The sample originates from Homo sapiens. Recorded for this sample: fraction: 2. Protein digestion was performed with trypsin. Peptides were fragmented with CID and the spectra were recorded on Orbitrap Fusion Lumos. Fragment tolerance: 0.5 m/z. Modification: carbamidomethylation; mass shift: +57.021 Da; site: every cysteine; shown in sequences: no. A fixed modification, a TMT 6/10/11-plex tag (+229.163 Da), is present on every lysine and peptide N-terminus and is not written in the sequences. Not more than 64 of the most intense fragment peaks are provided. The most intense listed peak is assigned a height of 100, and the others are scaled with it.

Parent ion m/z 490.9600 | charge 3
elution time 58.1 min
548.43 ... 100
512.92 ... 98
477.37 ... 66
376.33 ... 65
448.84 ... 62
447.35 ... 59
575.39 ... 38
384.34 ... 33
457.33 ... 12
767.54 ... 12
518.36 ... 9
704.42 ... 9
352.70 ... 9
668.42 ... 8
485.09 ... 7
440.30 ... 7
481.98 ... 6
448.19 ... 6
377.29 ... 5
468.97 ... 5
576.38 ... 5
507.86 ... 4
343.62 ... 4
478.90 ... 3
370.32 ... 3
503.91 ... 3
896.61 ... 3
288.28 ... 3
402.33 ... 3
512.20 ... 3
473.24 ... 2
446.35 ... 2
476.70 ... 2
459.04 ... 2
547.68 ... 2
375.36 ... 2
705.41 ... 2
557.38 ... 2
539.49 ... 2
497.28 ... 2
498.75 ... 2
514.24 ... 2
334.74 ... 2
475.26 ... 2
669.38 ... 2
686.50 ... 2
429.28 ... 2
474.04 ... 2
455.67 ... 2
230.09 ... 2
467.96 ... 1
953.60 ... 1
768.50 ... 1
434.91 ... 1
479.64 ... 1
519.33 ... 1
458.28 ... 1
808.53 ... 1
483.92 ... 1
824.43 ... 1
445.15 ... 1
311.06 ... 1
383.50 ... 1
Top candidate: GGIPNVEGAAK
Confidence: firm
Modifications: only the fixed ones
Formula: C59[13C]8H113N15[15N]2O19
Bond coverage: 7 of 10
Precursor neutral mass: 1469.858 Da
Order taken from the database: G1-I3, P4-N5
Assignments:
548.43 ... 100 = b10 2+
512.92 ... 98 = b9 2+
477.37 ... 66 = b8 2+
376.33 ... 65 = y1
448.84 ... 62 = b7 2+
447.35 ... 59 = y2
575.39 ... 38 = y4
384.34 ... 33 = b6 2+
457.33 ... 12 = b3
767.54 ... 12 = b6
518.36 ... 9 = y3
704.42 ... 9 = y5
352.70 ... 9 = y5 2+
668.42 ... 8 = b5
485.09 ... 7 = ?
440.30 ... 7 = ?
481.98 ... 6 = ?
448.19 ... 6 = y2 13C
377.29 ... 5 = y1 13C
468.97 ... 5 = ?
576.38 ... 5 = y4 13C
507.86 ... 4 = y8 2+
343.62 ... 4 = ?
478.90 ... 3 = ?
370.32 ... 3 = ?
503.91 ... 3 = b9-H2O 2+
896.61 ... 3 = b7
288.28 ... 3 = y4 2+
402.33 ... 3 = y6 2+
512.20 ... 3 = ?
473.24 ... 2 = ?
446.35 ... 2 = ?
476.70 ... 2 = ?
459.04 ... 2 = ?
547.68 ... 2 = ?
375.36 ... 2 = b6-H2O 2+
705.41 ... 2 = y5 13C
557.38 ... 2 = ?
539.49 ... 2 = ?
497.28 ... 2 = ?
498.75 ... 2 = ?
514.24 ... 2 = ?
334.74 ... 2 = ?
475.26 ... 2 = ?
669.38 ... 2 = b5 13C
686.50 ... 2 = ?
429.28 ... 2 = ?
474.04 ... 2 = ?
455.67 ... 2 = ?
230.09 ... 2 = ?
467.96 ... 1 = ?
953.60 ... 1 = b8
768.50 ... 1 = b6 13C
434.91 ... 1 = ?
479.64 ... 1 = ?
519.33 ... 1 = y3 13C
458.28 ... 1 = b3 13C
808.53 ... 1 = ?
483.92 ... 1 = ?
824.43 ... 1 = ?
445.15 ... 1 = ?
311.06 ... 1 = ?
383.50 ... 1 = ?